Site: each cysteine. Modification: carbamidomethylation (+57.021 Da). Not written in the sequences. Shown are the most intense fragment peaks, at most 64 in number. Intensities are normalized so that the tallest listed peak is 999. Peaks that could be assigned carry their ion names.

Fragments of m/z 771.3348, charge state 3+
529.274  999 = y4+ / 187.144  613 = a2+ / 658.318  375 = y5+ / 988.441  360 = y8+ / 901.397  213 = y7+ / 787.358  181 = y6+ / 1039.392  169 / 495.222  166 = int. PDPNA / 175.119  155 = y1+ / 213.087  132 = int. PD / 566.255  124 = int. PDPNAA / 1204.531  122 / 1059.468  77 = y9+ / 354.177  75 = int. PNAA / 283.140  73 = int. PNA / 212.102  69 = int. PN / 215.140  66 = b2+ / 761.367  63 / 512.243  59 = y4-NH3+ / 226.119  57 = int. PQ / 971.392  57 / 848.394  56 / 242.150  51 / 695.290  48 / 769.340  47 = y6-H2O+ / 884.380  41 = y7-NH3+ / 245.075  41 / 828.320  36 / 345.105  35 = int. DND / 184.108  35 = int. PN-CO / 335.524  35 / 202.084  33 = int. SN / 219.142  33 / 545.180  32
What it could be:
1. TIPDPNAAEDNDASNEEPQER (0.90)
Modifications: none | Molecular formula: C92H142N28O42 | Bond coverage: 8 of 20 | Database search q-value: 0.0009 | Source protein: UBX domain-containing protein (BJF96_g6096, A0A2J8FST4) | Residues: 202-222

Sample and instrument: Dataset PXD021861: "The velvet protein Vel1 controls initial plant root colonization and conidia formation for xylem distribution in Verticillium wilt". The sample analysed here came from Verticillium dahliae JR2. Sample details: strain: JR2; material: mycelium; medium: potato dextrose medium; time: 72 h growth; extract: GFP-Trap affinity pull-down. The digesting enzyme was trypsin. The mass spectrometer used for acquisition was Q Exactive HF. Fragment m/z values are singly charged equivalents where a charge could be assigned, and as recorded otherwise.